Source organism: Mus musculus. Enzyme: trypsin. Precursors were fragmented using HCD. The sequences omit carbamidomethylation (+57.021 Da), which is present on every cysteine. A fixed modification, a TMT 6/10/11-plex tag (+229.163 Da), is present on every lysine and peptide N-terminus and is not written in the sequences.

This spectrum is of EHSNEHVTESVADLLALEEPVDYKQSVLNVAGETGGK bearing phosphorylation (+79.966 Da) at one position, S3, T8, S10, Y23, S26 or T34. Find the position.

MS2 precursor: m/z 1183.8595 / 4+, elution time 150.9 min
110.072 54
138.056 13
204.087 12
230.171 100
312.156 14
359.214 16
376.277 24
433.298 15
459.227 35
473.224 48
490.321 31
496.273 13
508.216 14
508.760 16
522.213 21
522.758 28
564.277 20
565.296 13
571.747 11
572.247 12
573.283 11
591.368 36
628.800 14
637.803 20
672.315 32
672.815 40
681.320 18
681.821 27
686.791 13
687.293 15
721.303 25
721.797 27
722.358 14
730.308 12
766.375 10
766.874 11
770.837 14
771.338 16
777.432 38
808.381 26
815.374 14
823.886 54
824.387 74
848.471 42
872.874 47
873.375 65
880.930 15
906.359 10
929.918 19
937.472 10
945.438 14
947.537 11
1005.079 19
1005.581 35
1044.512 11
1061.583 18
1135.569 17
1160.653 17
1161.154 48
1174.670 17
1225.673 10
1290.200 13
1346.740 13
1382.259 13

The signal assigned to b6++ at 522.213, b7++ at 571.747 and b5 at 906.359 is compatible with S3 and not with T8. A modification at S3 accounts for b6++ at 522.213, b7++ at 571.747 and b9++ at 686.791, whereas one at S10 does not. What is seen for b6++ at 522.213, b13++ at 872.874 and y15++ at 1005.079 fits S3 and does not fit Y23. The modification is assigned to S3: EHS(+79.97)NEHVTESVADLLALEEPVDYKQSVLNVAGETGGK.

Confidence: very high
Peaks accounted for: 376.28 [y1], 433.30 [y2], 490.32 [y3], 591.37 [y4], 777.43 [y6], 848.47 [y7], 947.54 [y8], 1061.58 [y9], 1174.67 [y10], 1005.08 [y15++], 1160.65 [y18++], 359.21 [b1], 496.27 [b2], 906.36 [b5], 522.21 [b6++], 571.75 [b7++], 686.79 [b9++], 730.31 [b10++], 872.87 [b13++], 681.32 [b16+++], 565.30 [b3-H3PO4], 808.38 [b5-H3PO4], 945.44 [b6-H3PO4], 473.22 [b6-H3PO4++], 1044.51 [b7-H3PO4], 522.76 [b7-H3PO4++], 573.28 [b8-H3PO4++], 637.80 [b9-H3PO4++], 721.30 [b10-H2O++], 721.80 [b10-NH3++], 770.84 [b11-H2O++], 766.38 [b12-H3PO4++], 823.89 [b13-H3PO4++], 312.16 [internal PVD], 110.07 [imm(H)], 230.17 [intact tag], 572.25 [b7++ iso1], 687.29 [b9++ iso1], 766.87 [b12-H3PO4++ iso1], 771.34 [b11-H2O++ iso1], 824.39 [b13-H3PO4++ iso1], 873.38 [b13++ iso1], 1005.58 [y15++ iso1]